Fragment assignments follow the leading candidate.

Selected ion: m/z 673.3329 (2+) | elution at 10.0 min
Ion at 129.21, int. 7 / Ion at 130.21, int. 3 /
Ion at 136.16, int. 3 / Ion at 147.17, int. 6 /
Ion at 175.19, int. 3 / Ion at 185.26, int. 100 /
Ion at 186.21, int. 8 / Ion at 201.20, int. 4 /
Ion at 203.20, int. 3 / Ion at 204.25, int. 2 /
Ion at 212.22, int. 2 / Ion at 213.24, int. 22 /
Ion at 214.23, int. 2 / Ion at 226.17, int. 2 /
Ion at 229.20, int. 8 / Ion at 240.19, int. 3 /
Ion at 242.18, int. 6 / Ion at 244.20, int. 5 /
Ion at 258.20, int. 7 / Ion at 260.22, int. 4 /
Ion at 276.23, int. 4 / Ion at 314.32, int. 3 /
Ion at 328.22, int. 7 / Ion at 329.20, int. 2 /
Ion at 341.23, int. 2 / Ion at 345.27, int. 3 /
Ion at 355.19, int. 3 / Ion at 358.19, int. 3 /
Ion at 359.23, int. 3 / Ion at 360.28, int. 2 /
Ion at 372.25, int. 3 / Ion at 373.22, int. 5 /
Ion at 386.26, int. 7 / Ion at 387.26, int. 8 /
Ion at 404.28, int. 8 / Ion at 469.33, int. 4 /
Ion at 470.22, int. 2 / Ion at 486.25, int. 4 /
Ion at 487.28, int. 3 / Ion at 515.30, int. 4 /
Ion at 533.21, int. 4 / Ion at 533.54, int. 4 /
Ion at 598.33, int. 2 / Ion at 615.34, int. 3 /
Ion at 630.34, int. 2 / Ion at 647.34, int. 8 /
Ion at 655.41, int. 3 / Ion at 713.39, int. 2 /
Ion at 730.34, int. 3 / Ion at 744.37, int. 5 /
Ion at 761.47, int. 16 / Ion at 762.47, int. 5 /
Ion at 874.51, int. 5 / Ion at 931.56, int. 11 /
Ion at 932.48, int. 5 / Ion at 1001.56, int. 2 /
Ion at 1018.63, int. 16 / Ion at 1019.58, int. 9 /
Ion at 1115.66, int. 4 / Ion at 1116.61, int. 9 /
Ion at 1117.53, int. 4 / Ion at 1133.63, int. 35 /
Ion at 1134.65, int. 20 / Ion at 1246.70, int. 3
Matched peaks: 147.17 [y1]; 276.23 [y2]; 404.28 [y3]; 533.21 [y4]; 647.34 [y5]; 761.47 [y6]; 874.51 [y7]; 931.56 [y8]; 1018.63 [y9]; 1133.63 [y10]; 1246.70 [y11]; 213.24 [b2]; 328.22 [b3]; 129.21 [y1-H2O]; 258.20 [y2-H2O]; 386.26 [y3-H2O]; 515.30 [y4-H2O]; 630.34 [y5-NH3]; 744.37 [y6-NH3]; 1001.56 [y9-NH3]; 1115.66 [y10-H2O]; 1116.61 [y10-NH3]; 185.26 [a2]; 387.26 [a4 or y3-NH3]; 762.47 [y6 13C]; 932.48 [y8 13C]; 1019.58 [y9 13C]; 1117.53 [y10-NH3 13C]; 1134.65 [y10 13C]
Candidate: VIDSGLNNEQEK
Assignment confidence: near certain, 99%
Modified residues: none | Elemental formula: C55H92N16O23 | Calculated mass: 1344.6521 Da | Intensity explained: 74% | Bond coverage: 11 of 11 | Source protein: Uncharacterized protein LOC551566 (LOC551566, A0A7M7L9E6) | Neutral mass: 1344.651 Da

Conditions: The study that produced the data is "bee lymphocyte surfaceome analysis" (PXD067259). Organism: Apis mellifera. Hemolymph hemocytes pelleted, washed with EDTA-DPBS or EDTA-ABC, cell-surface shaving with trypsin 1 h at 37°C, supernatant further digested 16 h, Omix tip cleanup; nano LC (uPAC column) on Orbitrap Exploris 240, 60 min DDA shotgun. Experimental condition: material: hemocytes; extract: cell-surface tryptic shaving peptides. Peptides were produced with trypsin as the protease. Which instrument and fragmentation? Orbitrap Exploris 240 and HCD. The fragment scans are low resolution (about ±0.5 m/z).